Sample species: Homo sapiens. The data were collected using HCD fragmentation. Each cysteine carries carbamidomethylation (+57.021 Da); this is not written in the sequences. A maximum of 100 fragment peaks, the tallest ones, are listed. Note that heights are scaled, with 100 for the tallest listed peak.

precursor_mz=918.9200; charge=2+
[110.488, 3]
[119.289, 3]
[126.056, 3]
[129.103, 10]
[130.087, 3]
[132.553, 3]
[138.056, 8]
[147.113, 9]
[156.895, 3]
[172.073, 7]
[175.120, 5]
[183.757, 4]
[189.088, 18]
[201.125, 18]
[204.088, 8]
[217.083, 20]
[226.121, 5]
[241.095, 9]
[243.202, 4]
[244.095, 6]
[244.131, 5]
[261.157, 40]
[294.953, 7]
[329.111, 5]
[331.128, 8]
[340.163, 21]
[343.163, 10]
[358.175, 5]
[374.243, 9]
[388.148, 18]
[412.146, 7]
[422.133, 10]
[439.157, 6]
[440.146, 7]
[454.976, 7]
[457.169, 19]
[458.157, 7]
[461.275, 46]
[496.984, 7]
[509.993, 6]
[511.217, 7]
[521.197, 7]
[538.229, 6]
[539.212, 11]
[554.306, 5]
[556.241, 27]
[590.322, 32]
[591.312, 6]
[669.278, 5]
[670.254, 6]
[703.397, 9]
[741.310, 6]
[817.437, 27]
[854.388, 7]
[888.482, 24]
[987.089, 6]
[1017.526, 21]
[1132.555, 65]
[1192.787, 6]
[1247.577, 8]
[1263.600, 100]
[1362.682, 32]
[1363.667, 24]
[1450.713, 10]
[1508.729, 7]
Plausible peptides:
1. SENGSVMDEANLESLNK | 0.99
Molecular formula: C73H121N21O32S
Precursor mass error: +2.6 ppm
Intensity explained: 68%
Source protein: Solute carrier organic anion transporter family member 1B1 (SLCO1B1, Q9Y6L6)
Protein positions: 659-675
Measured neutral mass: 1835.825 Da
Order taken from the database: S1-E2
Annotation: y1-H2O+ = 129.103, y1-NH3+ = 130.087, y1+ = 147.113, int NG = 172.073, a2+ = 189.088, int SL = 201.125, b2+ = 217.083, int EN = 244.095, y2-NH3+ = 244.131, y2+ = 261.157, b3+ = 331.128, int NGSV = 358.175, y3+ = 374.243, b4+ = 388.148, b5-H2O+ = 457.169, b5-NH3+ = 458.157, y4+ = 461.275, b6-H2O+ = 556.241, y5+ = 590.322, y6+ = 703.397, y7+ = 817.437, y8+ = 888.482, y9+ = 1017.526, y10+ = 1132.555, y11+ = 1263.600, y12+ = 1362.682